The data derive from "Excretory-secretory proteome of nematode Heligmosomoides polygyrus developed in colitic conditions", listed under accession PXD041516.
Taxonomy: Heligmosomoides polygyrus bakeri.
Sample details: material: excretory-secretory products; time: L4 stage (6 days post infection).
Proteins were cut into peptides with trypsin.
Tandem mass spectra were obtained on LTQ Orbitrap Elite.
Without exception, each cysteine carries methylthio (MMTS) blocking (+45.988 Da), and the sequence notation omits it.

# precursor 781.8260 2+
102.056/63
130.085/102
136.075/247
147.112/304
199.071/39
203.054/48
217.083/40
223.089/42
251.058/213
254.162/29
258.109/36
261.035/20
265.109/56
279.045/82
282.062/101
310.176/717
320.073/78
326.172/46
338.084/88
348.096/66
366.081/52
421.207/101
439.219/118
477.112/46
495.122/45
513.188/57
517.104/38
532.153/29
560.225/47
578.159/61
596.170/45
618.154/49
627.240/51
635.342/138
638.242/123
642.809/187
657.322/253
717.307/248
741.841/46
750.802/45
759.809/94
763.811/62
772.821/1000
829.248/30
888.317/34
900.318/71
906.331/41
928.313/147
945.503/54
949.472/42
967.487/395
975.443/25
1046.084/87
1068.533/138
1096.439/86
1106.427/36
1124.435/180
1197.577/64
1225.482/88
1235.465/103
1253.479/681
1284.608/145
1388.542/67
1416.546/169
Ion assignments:
* 147.11 = y1
* 310.18 = y2
* 439.22 = y3
* 635.34 = y5
* 945.50 = y8
* 1197.58 = y10
* 1284.61 = y11
* 642.81 = y11^2+
* 717.31 = y12^2+
* 279.05 = b2
* 366.08 = b3
* 517.10 = b4
* 618.15 = b5
* 829.25 = b7
* 928.31 = b8
* 1124.44 = b10
* 1253.48 = b11
* 1416.55 = b12
* 130.09 = y1-17
* 421.21 = y3-18
* 261.04 = b2-18
* 1106.43 = b10-18
* 1235.47 = b11-18
* 102.06 = a1
* 338.08 = a3
* 900.32 = a8
* 1096.44 = a10
* 1225.48 = a11
* 1388.54 = a12
* 772.82 = parent-18^2+
* 326.17 = int PVE
* 136.08 = imm. Y
Sequences that fit:
- ECSETPNVPVEYK, carrying a sodium ion in place of a proton (+21.982 Da) at an undetermined site (confidence 90%)
From protein: SCP domain-containing protein (HPBE_LOCUS2941, A0A183F9U8)
Neutral mass: 1561.637 Da